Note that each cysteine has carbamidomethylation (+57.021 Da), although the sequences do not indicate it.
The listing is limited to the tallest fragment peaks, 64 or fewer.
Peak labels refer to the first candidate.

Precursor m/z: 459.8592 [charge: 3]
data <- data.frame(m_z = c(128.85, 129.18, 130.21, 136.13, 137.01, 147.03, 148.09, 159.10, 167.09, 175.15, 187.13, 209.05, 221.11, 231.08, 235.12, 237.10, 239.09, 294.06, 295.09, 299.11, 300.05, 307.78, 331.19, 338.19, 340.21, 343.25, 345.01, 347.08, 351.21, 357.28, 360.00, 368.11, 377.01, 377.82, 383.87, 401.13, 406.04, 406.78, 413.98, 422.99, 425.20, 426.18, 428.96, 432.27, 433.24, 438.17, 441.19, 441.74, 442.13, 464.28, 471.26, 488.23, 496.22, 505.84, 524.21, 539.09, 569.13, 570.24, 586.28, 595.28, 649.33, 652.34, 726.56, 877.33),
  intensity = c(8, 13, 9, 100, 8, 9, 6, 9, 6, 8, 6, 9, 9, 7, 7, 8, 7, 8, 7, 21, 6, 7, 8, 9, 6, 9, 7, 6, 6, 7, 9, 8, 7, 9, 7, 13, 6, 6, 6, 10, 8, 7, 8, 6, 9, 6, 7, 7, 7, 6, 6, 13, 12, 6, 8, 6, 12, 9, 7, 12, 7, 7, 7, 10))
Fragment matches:
147.03: y1 +K
294.06: y2 +M[+15.9949]
425.20: y3 +M
496.22: y4 +A
368.11: y6^2 +TH
433.24: y7^2 +M
441.74: b7^2
299.11: a2
136.13: imm. Y
Candidate sequences:
1. YYGEMTHAMM[+15.9949]K - 0.80
2. YYGEMTHAM[+15.9949]MK - 0.15
From protein: phosphoribulokinase (Tery_3654, Q10YF7)
Protein positions: 283-293
Species: Trichodesmium erythraeum
Precursor neutral mass: 1376.556 Da

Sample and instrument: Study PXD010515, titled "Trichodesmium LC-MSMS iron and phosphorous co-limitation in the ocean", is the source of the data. Sample: Trichodesmium erythraeum IMS101. Sample conditions: strain: IMS101. The protease here was trypsin. Recorded on Orbitrap Fusion. Low-resolution MS/MS; allow 0.5 m/z on fragment masses.